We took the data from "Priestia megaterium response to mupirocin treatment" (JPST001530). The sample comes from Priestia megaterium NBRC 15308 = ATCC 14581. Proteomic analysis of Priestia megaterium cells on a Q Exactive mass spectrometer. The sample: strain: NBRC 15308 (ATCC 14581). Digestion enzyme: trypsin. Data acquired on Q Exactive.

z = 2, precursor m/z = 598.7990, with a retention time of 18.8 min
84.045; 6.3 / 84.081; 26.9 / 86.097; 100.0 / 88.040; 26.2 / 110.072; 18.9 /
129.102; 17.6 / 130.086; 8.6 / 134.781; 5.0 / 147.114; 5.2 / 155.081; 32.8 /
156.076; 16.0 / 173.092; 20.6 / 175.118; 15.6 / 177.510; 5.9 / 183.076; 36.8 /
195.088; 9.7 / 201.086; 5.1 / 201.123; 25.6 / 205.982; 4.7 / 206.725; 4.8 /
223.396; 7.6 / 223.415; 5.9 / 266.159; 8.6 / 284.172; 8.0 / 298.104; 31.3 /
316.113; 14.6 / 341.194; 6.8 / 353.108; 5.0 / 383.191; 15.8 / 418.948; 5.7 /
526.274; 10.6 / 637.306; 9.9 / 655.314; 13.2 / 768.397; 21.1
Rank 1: EADIIENAGHK
ID confidence: 99%
Other candidates: nothing close
Modified residues: none; Chemical formula: C50H81N15O19; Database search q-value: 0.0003; Taxon: Priestia megaterium; Residues the ladder does not order: E1-A2, N7-A8
Identified fragments: immonium E-18 84.045, immonium K-17 84.081, immonium L/I 86.097, immonium D 88.040, immonium H 110.072, y1-18 129.102, y1-17 130.086, y1 147.114, a2 173.092, b2-18 183.076, int(GH) 195.088, b2 201.086, y2-18 266.159, y2 284.172, b3-18 298.104, b3 316.113, y3 341.194, y5 526.274, y6-18 637.306, y6 655.314, y7 768.397